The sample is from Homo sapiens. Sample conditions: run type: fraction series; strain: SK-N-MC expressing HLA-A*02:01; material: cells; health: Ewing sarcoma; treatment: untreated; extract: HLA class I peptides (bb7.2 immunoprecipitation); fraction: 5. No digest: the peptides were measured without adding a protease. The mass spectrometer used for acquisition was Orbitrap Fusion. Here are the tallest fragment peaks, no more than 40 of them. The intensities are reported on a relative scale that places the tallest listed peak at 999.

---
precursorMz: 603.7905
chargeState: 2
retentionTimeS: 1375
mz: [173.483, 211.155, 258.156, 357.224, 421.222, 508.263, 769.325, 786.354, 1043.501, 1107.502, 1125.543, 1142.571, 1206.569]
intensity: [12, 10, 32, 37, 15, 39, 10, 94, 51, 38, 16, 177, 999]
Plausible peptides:
#1 RVHDYDM[+15.9949]RV | good, 90%
Modified residues: oxidation on M7
Calculated mass: 1205.5611 Da
Intensity explained: 78%
Cleavages seen: 2 of 8
Species: Homo sapiens
Precursor neutral mass: 1205.566 Da
Residues whose order the peaks leave open: R1-D4, Y5-D6, M7-V9
Identified fragments:
mz,ion
421.222,y3
508.263,b4
786.354,b6
357.224,y3-CH4SO
769.325,b6-NH3
1206.569,prec